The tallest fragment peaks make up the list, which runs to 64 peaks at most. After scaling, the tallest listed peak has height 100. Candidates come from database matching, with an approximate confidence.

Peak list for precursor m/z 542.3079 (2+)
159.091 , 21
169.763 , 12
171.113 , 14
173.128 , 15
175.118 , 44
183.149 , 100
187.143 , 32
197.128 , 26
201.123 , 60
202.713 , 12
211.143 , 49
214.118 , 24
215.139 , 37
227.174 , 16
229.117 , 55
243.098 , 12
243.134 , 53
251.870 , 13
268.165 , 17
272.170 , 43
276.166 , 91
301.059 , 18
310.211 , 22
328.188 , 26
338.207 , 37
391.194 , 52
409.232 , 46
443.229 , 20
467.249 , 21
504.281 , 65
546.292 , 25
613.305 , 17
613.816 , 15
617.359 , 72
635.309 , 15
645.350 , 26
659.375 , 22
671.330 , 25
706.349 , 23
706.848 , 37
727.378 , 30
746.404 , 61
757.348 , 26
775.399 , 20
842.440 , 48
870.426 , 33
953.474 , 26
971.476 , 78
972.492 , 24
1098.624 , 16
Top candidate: (-17.03)-QLLELIDTR
Conf.: very high
Next best: -
Elemental formula: C48H82N12O16; Calculated monoisotopic mass: 1082.5972 Da; Bonds covered: 6 of 8; Measured neutral mass: 1082.601 Da; Residues the ladder does not order: Q1-L3
Peak identities:
mz,ion
175.12,y1
197.13,a2
276.17,y2
310.21,a3
338.21,b3
391.19,y3
467.25,b4
504.28,y4
617.36,y5
746.40,y6

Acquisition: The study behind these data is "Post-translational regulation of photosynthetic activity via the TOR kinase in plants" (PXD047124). This sample is of Nicotiana benthamiana origin. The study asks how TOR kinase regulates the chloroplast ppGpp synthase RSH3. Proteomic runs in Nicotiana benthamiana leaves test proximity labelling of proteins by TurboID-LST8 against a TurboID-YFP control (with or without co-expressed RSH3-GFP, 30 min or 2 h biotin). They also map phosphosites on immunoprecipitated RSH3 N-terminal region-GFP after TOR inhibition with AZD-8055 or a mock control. Recorded for this sample: material: leaf; treatment: biotin labelling; time: 2 h; extract: streptavidin enrichment of biotinylated proteins. Protein digestion was performed with trypsin. Fragmentation: HCD; instrument: Q Exactive.